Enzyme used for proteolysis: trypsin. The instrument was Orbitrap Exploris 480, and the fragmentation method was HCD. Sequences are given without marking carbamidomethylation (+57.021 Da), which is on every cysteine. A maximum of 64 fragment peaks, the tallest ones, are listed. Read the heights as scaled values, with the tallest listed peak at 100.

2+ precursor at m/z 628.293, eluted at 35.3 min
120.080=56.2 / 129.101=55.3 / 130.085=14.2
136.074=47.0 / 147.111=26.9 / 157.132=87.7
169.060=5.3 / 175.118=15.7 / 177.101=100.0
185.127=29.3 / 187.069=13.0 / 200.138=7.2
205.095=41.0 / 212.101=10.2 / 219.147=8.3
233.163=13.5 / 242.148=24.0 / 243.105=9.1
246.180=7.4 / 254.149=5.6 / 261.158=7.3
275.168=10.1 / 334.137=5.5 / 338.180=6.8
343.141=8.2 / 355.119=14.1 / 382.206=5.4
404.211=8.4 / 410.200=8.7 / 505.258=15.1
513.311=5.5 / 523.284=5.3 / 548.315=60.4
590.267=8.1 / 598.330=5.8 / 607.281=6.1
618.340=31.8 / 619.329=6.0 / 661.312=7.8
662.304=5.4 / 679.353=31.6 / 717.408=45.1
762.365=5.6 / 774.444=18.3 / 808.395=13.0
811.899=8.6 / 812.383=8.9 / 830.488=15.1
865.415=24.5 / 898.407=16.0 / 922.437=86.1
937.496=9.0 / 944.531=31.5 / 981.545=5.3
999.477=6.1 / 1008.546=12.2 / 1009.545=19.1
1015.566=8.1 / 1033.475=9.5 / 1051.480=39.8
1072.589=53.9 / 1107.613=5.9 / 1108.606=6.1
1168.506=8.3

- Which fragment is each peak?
  175.12 = y1+, 338.18 = y2+, 548.32 = y4+, 679.35 = y5+, 808.40 = y6+, 865.42 = y7+, 922.44 = y8+, 1051.48 = y9+, 205.10 = b2+, 334.14 = b3+, 1033.48 = y9-H2O+, 177.10 = a2+, 169.06 = int. EG-H2O, 187.07 = int. EG, 120.08 = immonium F, 136.07 = immonium Y

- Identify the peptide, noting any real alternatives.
  GFEGGQ(+0.98)MPLYR
Estimated probability: 99%

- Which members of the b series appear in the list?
  b2 and b3.

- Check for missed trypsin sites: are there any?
  No missed sites.